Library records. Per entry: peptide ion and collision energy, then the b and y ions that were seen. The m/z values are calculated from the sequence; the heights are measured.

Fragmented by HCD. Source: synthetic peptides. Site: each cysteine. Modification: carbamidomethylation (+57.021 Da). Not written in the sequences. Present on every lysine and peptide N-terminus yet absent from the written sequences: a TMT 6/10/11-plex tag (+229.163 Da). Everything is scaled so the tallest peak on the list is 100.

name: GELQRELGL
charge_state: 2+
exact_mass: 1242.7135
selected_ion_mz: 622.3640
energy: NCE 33
mzs: [132.102, 189.123, 287.192, 302.207, 407.243, 416.234, 431.250, 471.764, 528.306, 529.318, 556.817, 587.351, 657.377, 715.410, 828.494, 957.536]
intensities: [16, 67, 18, 22, 99, 87, 4, 100, 92, 63, 76, 14, 60, 16, 39, 8]
label: ["y1", "y2", "b1", "y3", "b5 2+", "b2", "y4", "b6 2+", "b7 2+", "b3", "b8 2+", "y5", "b4", "y6", "y7", "y8"]

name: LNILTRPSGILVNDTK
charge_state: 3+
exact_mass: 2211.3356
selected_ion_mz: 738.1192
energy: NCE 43
mzs: [343.254, 376.276, 457.297, 470.811, 477.323, 562.853, 570.381, 591.364, 592.350, 647.906, 683.465, 704.448, 706.393, 714.922, 753.982, 765.446, 784.513, 805.462, 811.004, 821.988, 868.517, 878.530, 918.546, 919.041, 935.552, 940.614, 1088.651, 1175.683, 1181.720, 1272.736, 1407.889]
intensities: [47, 65, 55, 11, 100, 1, 42, 7, 17, 9, 31, 12, 13, 2, 6, 2, 12, 14, 4, 3, 19, 3, 10, 1, 8, 2, 2, 1, 1, 6, 1]
label: ["b1", "y1", "b2", "b6 2+", "y2", "b8 2+", "b3", "b9 2+", "y3", "b10 2+", "b4", "b11 2+", "y4", "y11 2+", "b12 2+", "y12 2+", "b5", "y5", "b13 2+", "y13 2+", "b14 2+", "y14 2+", "y6", "b15 2+", "y15 2+", "b6", "y8", "y9", "b9", "y10", "b11"]

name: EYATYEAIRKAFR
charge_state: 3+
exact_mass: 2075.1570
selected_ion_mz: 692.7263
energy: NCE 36
mzs: [175.119, 322.187, 359.213, 375.745, 393.224, 453.795, 510.337, 522.276, 545.856, 593.313, 663.848, 691.909, 694.361, 742.433, 750.482, 777.951, 842.477, 857.424, 859.483, 877.996, 951.530, 986.467]
intensities: [100, 6, 40, 2, 6, 4, 3, 13, 51, 13, 5, 4, 20, 4, 8, 7, 4, 9, 19, 5, 35, 14]
label: ["y1", "y2", "b1", "y4 2+", "y3", "y5 2+", "y6 2+", "b2", "y7 2+", "b3", "b9 2+", "y9 2+", "b4", "y10 2+", "y4", "y11 2+", "b10 2+", "b5", "y12 2+", "b11 2+", "b12 2+", "b6"]

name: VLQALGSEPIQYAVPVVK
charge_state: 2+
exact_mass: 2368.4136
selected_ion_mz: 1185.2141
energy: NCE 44
mzs: [329.239, 376.276, 442.323, 475.344, 570.381, 574.413, 641.418, 671.465, 754.502, 770.534, 811.524, 841.571, 898.556, 1004.634, 1027.599, 1124.651, 1237.735, 1365.794]
intensities: [81, 52, 63, 37, 100, 7, 77, 72, 37, 7, 32, 3, 24, 2, 40, 5, 5, 3]
label: ["b1", "y1", "b2", "y2", "b3", "y3", "b4", "y4", "b5", "y5", "b6", "y6", "b7", "y7", "b8", "b9", "b10", "b11"]

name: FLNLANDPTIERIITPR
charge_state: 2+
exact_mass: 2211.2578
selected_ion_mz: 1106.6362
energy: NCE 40
mzs: [175.119, 272.172, 373.219, 377.239, 486.303, 490.323, 598.362, 599.388, 604.366, 717.450, 755.489, 788.487, 902.530, 1017.557, 1195.716]
intensities: [20, 22, 7, 92, 6, 51, 48, 18, 100, 38, 8, 19, 10, 58, 21]
label: ["y1", "y2", "y3", "b1", "y4", "b2", "y10 2+", "y5", "b3", "b4", "y6", "b5", "b6", "b7", "y10"]

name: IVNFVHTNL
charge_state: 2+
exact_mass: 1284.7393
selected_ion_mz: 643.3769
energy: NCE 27
mzs: [246.145, 343.254, 347.193, 442.323, 470.284, 484.251, 520.808, 556.366, 577.830, 583.320, 703.434, 802.502, 939.561, 943.500, 1040.609]
intensities: [3, 5, 13, 3, 92, 40, 100, 5, 66, 3, 23, 66, 15, 2, 1]
label: ["y2", "b1", "y3", "b2", "b6 2+", "y4", "b7 2+", "b3", "b8 2+", "y5", "b4", "b5", "b6", "y8", "b7"]

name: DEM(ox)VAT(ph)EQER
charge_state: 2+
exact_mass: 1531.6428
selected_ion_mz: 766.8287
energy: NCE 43
mzs: [175.119, 304.162, 345.197, 432.220, 474.240, 561.263, 621.275, 720.344, 791.381]
intensities: [100, 12, 88, 48, 81, 36, 19, 10, 3]
label: ["y1", "y2", "b1", "y3", "b2", "y4", "b3", "b4", "b5"]

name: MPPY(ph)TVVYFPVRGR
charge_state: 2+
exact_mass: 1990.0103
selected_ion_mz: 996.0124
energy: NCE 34
mzs: [175.119, 232.140, 361.211, 388.242, 458.263, 584.363, 597.343, 718.858, 731.431, 815.911, 880.446, 894.494, 899.394, 908.957, 993.563, 998.462, 1097.530, 1193.679, 1260.594, 1407.662, 1630.814]
intensities: [3, 5, 100, 1, 6, 11, 1, 1, 8, 95, 1, 8, 1, 1, 3, 2, 3, 1, 3, 2, 10]
label: ["y1", "y2", "b1", "y3", "b2", "y5", "y10 2+", "y11 2+", "y6", "y13 2+", "b12 2+", "y7", "b5", "b13 2+", "y8", "b6", "b7", "y10", "b8", "b9", "y13"]

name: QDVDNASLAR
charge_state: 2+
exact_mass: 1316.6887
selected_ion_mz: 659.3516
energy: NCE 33
mzs: [175.119, 246.156, 358.229, 473.256, 517.309, 572.324, 631.352, 687.351, 746.379, 801.394, 845.448, 872.431, 959.463, 960.474, 1072.547]
intensities: [66, 6, 33, 63, 4, 17, 100, 79, 12, 23, 54, 21, 34, 43, 19]
label: ["y1", "y2", "b1", "b2", "y5", "b3", "y6", "b4", "y7", "b5", "y8", "b6", "b7", "y9", "b8"]

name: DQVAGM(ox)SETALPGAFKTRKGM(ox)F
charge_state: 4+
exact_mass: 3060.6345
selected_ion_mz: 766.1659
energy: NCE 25
mzs: [572.001, 572.324, 857.497, 914.039, 1000.082]
intensities: [27, 27, 100, 9, 9]
label: ["y11 3+", "b3", "y11 2+", "y12 2+", "y14 2+"]

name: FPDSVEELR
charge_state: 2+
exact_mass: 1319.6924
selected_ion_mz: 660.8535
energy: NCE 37
mzs: [175.119, 288.203, 377.239, 417.246, 472.738, 474.291, 546.288, 589.318, 645.357, 676.350, 732.389, 775.419, 847.416, 904.461, 944.468, 1033.504]
intensities: [68, 93, 78, 24, 2, 2, 5, 47, 5, 35, 100, 26, 11, 35, 98, 36]
label: ["y1", "y2", "b1", "y3", "y8 2+", "b2", "y4", "b3", "y5", "b4", "y6", "b5", "y7", "b6", "y8", "b7"]